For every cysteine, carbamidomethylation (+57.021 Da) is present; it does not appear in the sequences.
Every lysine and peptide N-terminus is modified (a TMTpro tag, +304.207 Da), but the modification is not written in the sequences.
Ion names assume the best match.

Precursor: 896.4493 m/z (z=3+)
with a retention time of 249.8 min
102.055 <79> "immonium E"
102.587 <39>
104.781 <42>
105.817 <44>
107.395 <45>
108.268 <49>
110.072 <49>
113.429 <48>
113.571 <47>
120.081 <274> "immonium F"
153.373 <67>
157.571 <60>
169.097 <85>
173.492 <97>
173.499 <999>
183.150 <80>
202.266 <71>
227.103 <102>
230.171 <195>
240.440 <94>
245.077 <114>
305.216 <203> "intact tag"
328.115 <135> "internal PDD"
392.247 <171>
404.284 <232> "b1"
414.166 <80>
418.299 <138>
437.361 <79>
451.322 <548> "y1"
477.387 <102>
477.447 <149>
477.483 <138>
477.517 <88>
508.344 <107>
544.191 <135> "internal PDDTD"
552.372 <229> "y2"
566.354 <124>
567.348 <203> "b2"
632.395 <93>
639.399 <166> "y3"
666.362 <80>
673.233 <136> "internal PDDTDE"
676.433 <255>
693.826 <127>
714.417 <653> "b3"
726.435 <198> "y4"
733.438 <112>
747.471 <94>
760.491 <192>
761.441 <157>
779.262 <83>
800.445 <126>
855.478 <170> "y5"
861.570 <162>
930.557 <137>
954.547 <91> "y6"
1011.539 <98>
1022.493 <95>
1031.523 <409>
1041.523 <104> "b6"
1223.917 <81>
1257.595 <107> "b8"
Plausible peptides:
#1 VYFPDDTDEAFEVESSTK (99%)
Formula: C108[13C]14H181N21[15N]4O42
Bond coverage: 11 of 17
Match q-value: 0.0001
Protein: Unconventional myosin-VIIa (Myo7a, P97479)
Protein's organism: Mus musculus
Neutral mass: 2686.326 Da

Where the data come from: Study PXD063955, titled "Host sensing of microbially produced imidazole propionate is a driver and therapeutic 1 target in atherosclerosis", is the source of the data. The biological source of the sample is Mus musculus. Cleaved with trypsin. Fragmentation was carried out by HCD, with Orbitrap Fusion as the instrument.